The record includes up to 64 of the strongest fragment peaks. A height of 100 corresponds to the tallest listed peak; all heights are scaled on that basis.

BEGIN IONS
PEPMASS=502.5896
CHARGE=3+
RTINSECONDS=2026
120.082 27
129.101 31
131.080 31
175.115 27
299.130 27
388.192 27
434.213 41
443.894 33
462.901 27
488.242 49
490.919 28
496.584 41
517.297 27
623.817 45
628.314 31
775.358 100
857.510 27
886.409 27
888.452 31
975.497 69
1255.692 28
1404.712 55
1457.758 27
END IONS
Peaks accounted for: 775.358 y6, 975.497 y8, 1404.712 y13, 488.242 y8 2+, 623.817 y11 2+, 434.213 y3, 496.584 p-H2O 3+, 131.080 a2, 888.452 y7, 120.082 F immonium, 299.130 b4-H2O, 388.192 y6 2+
Ranked matches: {"TGTGTLSIFGHQMR": "90%"}
Modified residues: none
Molecular formula: C64H104N20O20S
Theoretical neutral mass: 1504.7456 Da
Intensity explained: 63%
Source protein: Thymidylate synthase (thyA, P0A886)
Residues: 22-35
Organism: Escherichia coli
Measured neutral mass: 1504.747 Da

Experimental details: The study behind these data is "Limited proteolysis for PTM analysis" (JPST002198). A mycobacterial DNA-binding protein with a long lysine-rich intrinsically disordered region was analysed for post-translational modifications by limited trypsin proteolysis. The native mycobacterial protein was compared with a recombinant version expressed in E. coli, which lacked the lysine methylation. The digestion used trypsin. The mass spectrometer used for acquisition was TripleTOF 5600.